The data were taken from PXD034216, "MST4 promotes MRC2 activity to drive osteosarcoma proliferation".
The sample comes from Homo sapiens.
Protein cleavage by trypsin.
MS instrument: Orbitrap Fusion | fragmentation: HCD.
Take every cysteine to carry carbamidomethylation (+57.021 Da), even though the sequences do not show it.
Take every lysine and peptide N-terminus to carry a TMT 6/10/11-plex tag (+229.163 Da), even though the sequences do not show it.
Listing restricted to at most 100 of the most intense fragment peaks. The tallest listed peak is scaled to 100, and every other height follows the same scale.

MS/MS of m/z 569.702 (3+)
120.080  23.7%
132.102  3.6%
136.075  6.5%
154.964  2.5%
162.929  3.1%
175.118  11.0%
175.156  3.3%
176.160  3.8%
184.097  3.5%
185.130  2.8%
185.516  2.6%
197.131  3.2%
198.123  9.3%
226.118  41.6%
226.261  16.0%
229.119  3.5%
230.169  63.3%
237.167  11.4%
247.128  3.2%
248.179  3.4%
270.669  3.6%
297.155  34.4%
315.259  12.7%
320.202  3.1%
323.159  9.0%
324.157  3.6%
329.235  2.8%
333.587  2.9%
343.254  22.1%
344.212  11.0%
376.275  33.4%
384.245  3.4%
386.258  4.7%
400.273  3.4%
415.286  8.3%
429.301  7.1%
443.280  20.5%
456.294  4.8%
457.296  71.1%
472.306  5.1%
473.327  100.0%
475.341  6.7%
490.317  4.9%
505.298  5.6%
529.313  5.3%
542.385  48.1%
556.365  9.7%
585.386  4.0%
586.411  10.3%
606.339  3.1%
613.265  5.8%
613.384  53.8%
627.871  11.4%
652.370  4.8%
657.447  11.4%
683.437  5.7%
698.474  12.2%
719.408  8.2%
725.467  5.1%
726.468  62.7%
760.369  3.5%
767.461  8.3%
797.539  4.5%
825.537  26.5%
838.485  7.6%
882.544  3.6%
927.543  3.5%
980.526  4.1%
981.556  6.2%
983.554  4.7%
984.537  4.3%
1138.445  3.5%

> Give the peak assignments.
  230.169 whole tag
  237.167 y2++
  297.155 int. PQA
  344.212 b1+
  376.275 y1+
  415.286 a2+
  443.280 b2+
  473.327 y2+
  556.365 b3+
  585.386 a4+
  586.411 y3+
  613.384 b4+
  657.447 y4+
  698.474 a5+
  726.468 b5+
  797.539 a6+
  825.537 b6+

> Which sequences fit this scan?
NVLGLVPQALPK 0.99